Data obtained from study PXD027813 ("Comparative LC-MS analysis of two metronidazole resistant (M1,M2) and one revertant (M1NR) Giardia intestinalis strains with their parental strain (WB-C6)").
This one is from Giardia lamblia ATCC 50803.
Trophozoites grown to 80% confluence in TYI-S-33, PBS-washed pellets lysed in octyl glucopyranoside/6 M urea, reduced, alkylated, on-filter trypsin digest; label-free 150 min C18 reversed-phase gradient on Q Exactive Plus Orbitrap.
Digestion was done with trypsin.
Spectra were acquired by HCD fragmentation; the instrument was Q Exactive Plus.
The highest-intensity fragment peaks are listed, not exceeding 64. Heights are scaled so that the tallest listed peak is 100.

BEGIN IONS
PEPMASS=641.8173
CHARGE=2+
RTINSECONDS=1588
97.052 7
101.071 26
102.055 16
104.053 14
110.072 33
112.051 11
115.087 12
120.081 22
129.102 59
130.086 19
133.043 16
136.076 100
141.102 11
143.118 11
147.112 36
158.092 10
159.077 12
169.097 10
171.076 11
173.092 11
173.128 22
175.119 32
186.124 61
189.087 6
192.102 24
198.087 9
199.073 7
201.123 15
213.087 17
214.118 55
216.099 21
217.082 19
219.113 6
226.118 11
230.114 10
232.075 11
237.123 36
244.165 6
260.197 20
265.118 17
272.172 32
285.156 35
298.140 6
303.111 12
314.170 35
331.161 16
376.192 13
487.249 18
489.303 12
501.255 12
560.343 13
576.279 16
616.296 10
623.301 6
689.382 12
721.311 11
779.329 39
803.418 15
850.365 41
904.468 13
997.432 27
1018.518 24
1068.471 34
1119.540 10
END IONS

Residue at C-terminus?
It is lysine (K).

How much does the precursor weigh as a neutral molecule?
The neutral mass is 1281.620 Da, from (m/z − 1.00728) × 2.

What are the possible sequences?
YTNTNEATQLK
Confidence in the match: 0.99

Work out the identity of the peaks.
  101.071 imm Q
  102.055 imm E
  129.102 y1-H2O
  130.086 y1-NH3
  136.076 imm Y
  147.112 y1
  237.123 a2
  260.197 y2
  265.118 b2
  489.303 y4
  501.255 y9-NH3^2
  560.343 y5
  689.382 y6
  803.418 y7
  904.468 y8
  1018.518 y9

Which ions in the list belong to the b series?
b2.

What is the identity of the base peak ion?
The peak at m/z 136.076 is the ion imm Y, which here means the immonium ion of tyrosine.

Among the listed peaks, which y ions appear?
y1, y2, y4, y5, y6, y7, y8 and y9.